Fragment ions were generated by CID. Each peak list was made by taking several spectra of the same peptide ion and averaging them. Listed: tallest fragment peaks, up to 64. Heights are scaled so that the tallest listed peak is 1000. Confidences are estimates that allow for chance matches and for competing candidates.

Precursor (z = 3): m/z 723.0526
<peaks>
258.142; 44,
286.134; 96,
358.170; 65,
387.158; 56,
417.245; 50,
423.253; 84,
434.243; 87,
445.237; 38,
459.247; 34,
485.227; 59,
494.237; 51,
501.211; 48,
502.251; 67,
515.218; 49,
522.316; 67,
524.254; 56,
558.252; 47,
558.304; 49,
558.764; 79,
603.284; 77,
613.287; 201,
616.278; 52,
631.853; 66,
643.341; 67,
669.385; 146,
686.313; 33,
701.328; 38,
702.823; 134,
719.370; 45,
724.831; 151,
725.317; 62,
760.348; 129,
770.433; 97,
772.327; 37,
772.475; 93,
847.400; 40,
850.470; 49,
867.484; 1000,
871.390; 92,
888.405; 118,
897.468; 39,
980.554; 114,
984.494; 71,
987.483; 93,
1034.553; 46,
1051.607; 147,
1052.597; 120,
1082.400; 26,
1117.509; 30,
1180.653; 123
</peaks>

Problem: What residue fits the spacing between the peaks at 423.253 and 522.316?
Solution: The interval measures 99.063 and matches valine (V), residue mass 99.068.

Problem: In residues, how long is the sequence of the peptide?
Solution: Number of residues: 19.

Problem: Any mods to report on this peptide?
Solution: None.

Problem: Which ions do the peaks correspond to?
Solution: 423.253 = y3 +LYK, 522.316 = y4 +V, 669.385 = y5 +F, 770.433 = y6 +T, 867.484 = y7 +P, 434.243 = y7^2, 980.554 = y8 +L, 1051.607 = y9 +A, 1180.653 = y10 +E, 286.134 = b3 +DAV, 485.227 = b5 +AQ, 613.287 = b6 +Q, 760.348 = b7 +F, 888.405 = b8 +Q, 987.483 = b9 +V, 631.853 = y11-17^2, 897.468 = y15-17^2, 871.390 = b8-17, 258.142 = a3, 445.237 = int(PTFV), 459.247 = int(LPTF), 1052.597 = y9+i

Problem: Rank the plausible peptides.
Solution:
- DAVAQQFQVEALPTFVLYK - 99%

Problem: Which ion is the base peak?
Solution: That's y7 at m/z 867.484, in other words the last 7 residues (PTFVLYK), charge 1+.